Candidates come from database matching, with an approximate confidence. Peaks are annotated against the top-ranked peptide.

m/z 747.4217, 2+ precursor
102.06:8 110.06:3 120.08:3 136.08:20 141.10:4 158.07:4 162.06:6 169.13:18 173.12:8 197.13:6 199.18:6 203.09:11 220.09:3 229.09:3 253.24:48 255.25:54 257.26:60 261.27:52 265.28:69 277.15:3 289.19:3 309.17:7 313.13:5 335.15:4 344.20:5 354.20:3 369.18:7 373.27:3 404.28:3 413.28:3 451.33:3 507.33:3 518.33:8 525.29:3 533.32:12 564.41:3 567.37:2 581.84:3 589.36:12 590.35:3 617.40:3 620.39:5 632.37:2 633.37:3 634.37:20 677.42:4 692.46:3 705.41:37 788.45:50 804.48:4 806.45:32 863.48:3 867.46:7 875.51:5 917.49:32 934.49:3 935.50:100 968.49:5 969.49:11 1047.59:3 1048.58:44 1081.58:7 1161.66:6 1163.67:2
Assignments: y2 +SN (220.09); b1 +(tmtpro)-V (404.28); b2 +E (533.32); b3 +T (634.37); b4 +A (705.41); b5 +T (806.45); b6 +E (935.50); b7 +L (1048.58); b8 +L (1161.66); b5-H2O (788.45); b6-H2O (917.49); a4 (677.42); immonium E (102.06)
Rank 1: (tmtpro)-VETATELLLSN (firm)
Formula: C59[13C]7H113N13[15N]2O23
Theoretical neutral mass: 1492.8309 Da
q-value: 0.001
Protein's organism: Cricetulus griseus
Precursor neutral mass: 1492.829 Da
Termini: one end was not made by the enzyme

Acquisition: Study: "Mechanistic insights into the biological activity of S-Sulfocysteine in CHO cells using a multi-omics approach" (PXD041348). The sample was taken from Cricetulus griseus. Conditions of this sample: run type: fraction series; strain: CHO-K1 GS; material: cells; extract: tryptic peptides, high pH reversed-phase fraction; fraction: fraction 2. Enzyme used for proteolysis: trypsin. Spectra were acquired on timsTOF Pro.